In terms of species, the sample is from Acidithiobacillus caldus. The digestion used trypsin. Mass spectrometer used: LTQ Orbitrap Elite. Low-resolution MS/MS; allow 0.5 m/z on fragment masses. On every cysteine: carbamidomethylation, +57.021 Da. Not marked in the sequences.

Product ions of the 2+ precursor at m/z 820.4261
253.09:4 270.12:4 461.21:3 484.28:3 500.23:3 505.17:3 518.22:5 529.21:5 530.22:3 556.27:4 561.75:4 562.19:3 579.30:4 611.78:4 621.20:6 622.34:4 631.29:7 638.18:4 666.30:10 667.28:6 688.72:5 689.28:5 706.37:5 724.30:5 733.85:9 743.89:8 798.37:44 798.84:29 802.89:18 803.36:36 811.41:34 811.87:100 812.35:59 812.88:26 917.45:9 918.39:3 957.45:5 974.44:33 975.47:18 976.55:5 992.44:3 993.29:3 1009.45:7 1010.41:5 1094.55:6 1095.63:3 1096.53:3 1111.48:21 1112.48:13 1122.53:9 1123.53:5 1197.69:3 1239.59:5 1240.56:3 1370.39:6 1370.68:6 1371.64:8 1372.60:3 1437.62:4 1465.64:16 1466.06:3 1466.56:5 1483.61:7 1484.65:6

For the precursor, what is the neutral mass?
Evaluating 2 × (m/z − 1.00728) gives 1638.838 Da.

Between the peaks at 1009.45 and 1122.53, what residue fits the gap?
Gap of 113.08 observed, consistent with residue mass 113.08 for leucine or isoleucine (L/I).

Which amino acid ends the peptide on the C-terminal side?
Arginine, symbol R.

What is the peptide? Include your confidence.
1) LRMQHGTGQLGNTAR, probability 0.99

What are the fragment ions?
{"461.21": "y4", "518.22": "y5", "631.29": "y6", "917.45": "y9", "974.44": "y10", "1111.48": "y11", "556.27": "y11²⁺", "1239.59": "y12", "1370.68": "y13", "270.12": "b2", "529.21": "b4", "666.30": "b5", "1009.45": "b9", "1122.53": "b10", "1465.64": "b14", "733.85": "b14²⁺", "500.23": "y5-H2O", "798.37": "y8-H2O", "957.45": "y10-NH3", "253.09": "b2-NH3", "706.37": "b6-NH3", "992.44": "b9-NH3", "811.41": "p-H2O²⁺", "812.35": "p-NH3²⁺", "918.39": "y9 isotope", "975.47": "y10 isotope", "1010.41": "b9 isotope", "1112.48": "y11 isotope", "1123.53": "b10 isotope", "1240.56": "y12 isotope"}

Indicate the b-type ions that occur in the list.
b2, b4, b5, b9, b10 and b14.

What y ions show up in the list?
y4, y5, y6, y9, y10, y11, y12 and y13.

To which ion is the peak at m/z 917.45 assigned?
m/z 917.45 is due to y9, that is, the last 9 residues (TGQLGNTAR), charge 1+.

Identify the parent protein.
Large ribosomal subunit protein uL29 (rpmC, A0A1E7YTS4), residues 28 to 42.